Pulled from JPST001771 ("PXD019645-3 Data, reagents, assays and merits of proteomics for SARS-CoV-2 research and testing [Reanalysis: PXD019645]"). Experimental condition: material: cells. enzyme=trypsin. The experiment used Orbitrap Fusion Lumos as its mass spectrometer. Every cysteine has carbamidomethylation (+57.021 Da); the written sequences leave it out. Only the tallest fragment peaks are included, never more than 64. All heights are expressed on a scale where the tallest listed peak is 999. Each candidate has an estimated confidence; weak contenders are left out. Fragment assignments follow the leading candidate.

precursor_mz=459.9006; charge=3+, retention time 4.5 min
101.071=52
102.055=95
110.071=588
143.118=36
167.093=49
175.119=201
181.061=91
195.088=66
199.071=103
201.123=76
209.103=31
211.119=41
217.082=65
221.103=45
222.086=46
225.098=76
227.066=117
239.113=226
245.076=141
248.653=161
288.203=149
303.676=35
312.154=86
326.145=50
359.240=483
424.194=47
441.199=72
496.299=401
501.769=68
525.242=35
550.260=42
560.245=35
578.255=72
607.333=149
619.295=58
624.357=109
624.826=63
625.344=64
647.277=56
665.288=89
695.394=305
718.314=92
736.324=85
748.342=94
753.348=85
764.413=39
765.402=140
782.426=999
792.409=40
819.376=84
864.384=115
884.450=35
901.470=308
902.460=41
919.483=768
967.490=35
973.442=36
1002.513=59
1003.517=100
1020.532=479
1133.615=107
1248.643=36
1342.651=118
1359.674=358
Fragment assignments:
175.119 → y1
288.203 → y2
359.240 → y3
496.299 → y4
248.653 → y4 2+
624.357 → y5
695.394 → y6
782.426 → y7
919.483 → y8
1020.532 → y9
1133.615 → y10
1248.643 → y11
624.826 → y11 2+
245.076 → b2
607.333 → y5-NH3
764.413 → y7-H2O
765.402 → y7-NH3
901.470 → y8-H2O
902.460 → y8-NH3
1002.513 → y9-H2O
501.769 → y9-H2O 2+
227.066 → b2-H2O
441.199 → b4-H2O
578.255 → b5-H2O
665.288 → b6-H2O
736.324 → b7-H2O
864.384 → b8-H2O
102.055 → a1
217.082 → a2
209.103 → int. HA
211.119 → int. TH-CO
221.103 → int. TH-H2O
225.098 → int. HS
239.113 → int. TH
326.145 → int. THS
424.194 → int. HSAQ
101.071 → imm(Q)
110.071 → imm(H)
Likeliest peptide: EDITHSAQHALR, 99%
Modified residues: none
Chemical formula: C57H92N20O20
Calculated mass: 1376.6797 Da
Share of listed intensity explained: 78%
Cleavages seen: 11 of 11
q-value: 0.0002
Residues whose order the peaks leave open: none